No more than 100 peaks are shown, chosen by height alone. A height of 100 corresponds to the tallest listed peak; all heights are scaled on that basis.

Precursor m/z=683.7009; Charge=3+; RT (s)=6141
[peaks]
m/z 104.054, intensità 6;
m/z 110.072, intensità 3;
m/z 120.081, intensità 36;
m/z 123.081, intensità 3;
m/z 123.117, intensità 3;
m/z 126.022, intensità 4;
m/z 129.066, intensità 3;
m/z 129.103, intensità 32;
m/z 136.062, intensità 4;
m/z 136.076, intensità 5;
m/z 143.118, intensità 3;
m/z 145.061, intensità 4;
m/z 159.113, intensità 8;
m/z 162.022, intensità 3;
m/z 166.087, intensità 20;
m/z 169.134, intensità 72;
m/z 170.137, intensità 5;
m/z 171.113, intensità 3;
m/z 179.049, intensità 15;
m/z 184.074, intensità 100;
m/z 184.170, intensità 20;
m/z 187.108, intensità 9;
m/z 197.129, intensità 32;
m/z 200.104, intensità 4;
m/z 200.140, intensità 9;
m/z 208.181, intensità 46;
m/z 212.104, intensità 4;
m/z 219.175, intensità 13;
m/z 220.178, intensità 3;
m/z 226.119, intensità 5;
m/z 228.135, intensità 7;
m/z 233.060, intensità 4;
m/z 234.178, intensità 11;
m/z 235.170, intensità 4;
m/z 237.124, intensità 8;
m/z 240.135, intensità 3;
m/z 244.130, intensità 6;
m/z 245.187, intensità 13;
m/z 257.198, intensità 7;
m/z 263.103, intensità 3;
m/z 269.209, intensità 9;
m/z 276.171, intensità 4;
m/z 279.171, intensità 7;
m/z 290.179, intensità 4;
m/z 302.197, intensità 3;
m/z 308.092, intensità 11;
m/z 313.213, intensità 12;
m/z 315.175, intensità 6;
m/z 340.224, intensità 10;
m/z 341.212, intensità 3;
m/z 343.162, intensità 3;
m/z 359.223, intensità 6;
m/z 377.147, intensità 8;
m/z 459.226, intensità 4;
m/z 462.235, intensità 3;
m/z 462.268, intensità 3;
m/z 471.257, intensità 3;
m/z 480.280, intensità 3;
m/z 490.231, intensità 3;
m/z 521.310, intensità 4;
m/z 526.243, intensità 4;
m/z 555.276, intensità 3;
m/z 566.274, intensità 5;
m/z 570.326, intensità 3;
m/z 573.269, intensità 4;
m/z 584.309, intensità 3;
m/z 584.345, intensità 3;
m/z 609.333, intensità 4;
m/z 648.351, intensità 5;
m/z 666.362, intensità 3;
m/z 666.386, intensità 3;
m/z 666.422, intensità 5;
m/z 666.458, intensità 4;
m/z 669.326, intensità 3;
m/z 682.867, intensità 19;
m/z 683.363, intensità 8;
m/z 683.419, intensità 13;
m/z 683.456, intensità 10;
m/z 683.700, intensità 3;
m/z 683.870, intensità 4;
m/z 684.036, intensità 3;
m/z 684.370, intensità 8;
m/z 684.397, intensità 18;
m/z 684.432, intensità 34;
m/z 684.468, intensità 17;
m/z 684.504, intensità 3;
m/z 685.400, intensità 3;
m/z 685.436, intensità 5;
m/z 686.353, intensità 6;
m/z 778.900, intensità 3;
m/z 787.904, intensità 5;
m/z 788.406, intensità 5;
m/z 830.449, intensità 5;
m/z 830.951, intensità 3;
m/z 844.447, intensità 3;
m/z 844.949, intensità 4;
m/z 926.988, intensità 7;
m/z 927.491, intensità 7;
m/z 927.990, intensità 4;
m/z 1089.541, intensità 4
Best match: PVFDNLMQQKLVDKNIF
Estimated confidence: almost certain, 99%
Chemical formula: C94H149N23O26S
Monoisotopic mass: 2048.0765 Da
Matched intensity: 27%
Cleavages seen: 7 of 16
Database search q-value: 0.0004
Neutral mass: 2048.081 Da
Order taken from the database: P1-V2, F3-D4, M7-D13, K14-N15
Matched peaks: 104.054 immonium M, 120.081 immonium F, 166.087 y1, 169.134 a2, 170.137 a2 isotope, 197.129 b2, 279.171 y2, 343.162 internal DNL, 377.147 internal FDN, 459.226 b4, 471.257 internal DKNI, 480.280 y8-NH3^2+, 490.231 internal FDNL, 521.310 y4, 573.269 b5, 669.326 b6-NH3, 683.700 prec^3+, 684.036 prec^3+ isotope, 686.353 b6, 844.447 y14-H2O^2+, 844.949 y14-H2O^2+ isotope, 926.988 y15^2+, 927.491 y15^2+ isotope, 927.990 y15^2+ 2nd isotope

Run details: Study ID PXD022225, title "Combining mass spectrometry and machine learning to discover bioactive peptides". The sample was prepared from Mus musculus. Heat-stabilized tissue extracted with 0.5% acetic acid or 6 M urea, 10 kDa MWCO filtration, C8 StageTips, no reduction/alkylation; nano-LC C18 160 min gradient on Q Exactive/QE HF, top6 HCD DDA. The peptides were not produced by a protease digestion step. Ions fragmented via HCD.